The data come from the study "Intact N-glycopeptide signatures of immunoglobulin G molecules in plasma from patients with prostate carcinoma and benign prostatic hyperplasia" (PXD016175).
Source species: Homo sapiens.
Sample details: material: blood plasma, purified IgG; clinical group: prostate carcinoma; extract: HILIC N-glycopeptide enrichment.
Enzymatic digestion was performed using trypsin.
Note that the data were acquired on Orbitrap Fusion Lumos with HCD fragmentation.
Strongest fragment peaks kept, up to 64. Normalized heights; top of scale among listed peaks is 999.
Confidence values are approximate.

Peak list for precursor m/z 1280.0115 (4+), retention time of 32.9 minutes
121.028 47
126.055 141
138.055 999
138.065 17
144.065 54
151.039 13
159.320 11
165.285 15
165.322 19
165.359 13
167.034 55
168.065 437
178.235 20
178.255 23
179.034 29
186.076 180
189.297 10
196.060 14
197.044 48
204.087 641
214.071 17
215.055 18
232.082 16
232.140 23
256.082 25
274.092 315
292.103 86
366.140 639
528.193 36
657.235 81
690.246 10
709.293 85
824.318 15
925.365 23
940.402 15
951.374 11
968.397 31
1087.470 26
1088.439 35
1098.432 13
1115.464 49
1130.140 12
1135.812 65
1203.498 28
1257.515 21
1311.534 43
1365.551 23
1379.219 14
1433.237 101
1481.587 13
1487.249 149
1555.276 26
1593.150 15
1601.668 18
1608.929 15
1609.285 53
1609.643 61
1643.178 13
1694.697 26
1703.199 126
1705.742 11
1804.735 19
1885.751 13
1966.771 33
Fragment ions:
  232.14 y2
  709.29 y6
  824.32 y7
  925.37 y8
  968.40 b10
  1115.46 b11
  1257.52 y20-H2O²⁺
  951.37 b10-NH3
  1098.43 b11-NH3
  940.40 a10
  1087.47 a11
  138.06 oxonium HexNAc fragment
  144.07 oxonium HexNAc fragment
  168.07 oxonium HexNAc-2H2O
  186.08 oxonium HexNAc-H2O
  204.09 oxonium HexNAc
  274.09 oxonium NeuAc-H2O
  292.10 oxonium NeuAc
  366.14 oxonium HexHexNAc
  528.19 oxonium Hex2HexNAc
  657.24 oxonium HexHexNAcNeuAc
  1135.81 Y1³⁺
  1203.50 Y2³⁺
  1311.53 Y4³⁺
  1365.55 Y5³⁺
  1601.67 Y0²⁺
  1703.20 Y1²⁺
Top hit: GGNSNGALC(cam)HFPFLYNNHN(HexNAc4Hex5NeuAc1)YTDC(cam)TSEGR at M+1
Chance of being right: 90%
Backbone bonds with an ion: 6 of 27
Protein: Fibronectin (FN1, P02751)
Protein's organism: Homo sapiens
Order taken from the database: G1-H10, P12-Y20, C23-E26, G27-R28